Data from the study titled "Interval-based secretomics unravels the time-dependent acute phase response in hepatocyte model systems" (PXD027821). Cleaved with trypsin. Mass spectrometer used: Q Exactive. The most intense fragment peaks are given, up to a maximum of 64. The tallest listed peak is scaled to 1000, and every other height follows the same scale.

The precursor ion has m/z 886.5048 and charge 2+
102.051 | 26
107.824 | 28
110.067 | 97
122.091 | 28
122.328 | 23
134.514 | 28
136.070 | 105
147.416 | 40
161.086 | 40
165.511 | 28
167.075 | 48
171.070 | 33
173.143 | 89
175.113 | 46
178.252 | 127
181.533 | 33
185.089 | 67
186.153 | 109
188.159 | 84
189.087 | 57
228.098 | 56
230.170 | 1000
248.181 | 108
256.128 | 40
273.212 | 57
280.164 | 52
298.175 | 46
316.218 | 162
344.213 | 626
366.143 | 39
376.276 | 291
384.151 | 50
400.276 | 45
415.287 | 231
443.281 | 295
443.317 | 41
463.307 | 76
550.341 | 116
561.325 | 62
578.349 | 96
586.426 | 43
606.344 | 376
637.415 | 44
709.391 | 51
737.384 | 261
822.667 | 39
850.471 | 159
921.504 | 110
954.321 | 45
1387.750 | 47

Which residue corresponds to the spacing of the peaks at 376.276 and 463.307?
The residue mass of serine (S) is 87.032, which matches the gap of 87.031.

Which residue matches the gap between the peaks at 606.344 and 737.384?
Here the gap is 131.040, a match for methionine (M) with its residue mass of 131.040.

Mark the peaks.
y1 +K[TMT6plex] 376.276, y2 +S 463.307, y3 +S 550.341, b1 +[TMT6plex]-N 344.213, b2 +V 443.281, b3 +Y 606.344, b4 +M 737.384, b5 +L 850.471, b6 +A 921.504, a1 316.218, a2 415.287, a3 578.349, a4 709.391, whole tag 230.170

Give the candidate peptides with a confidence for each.
[TMT6plex]-NVYMLATTVSSK[TMT6plex], confident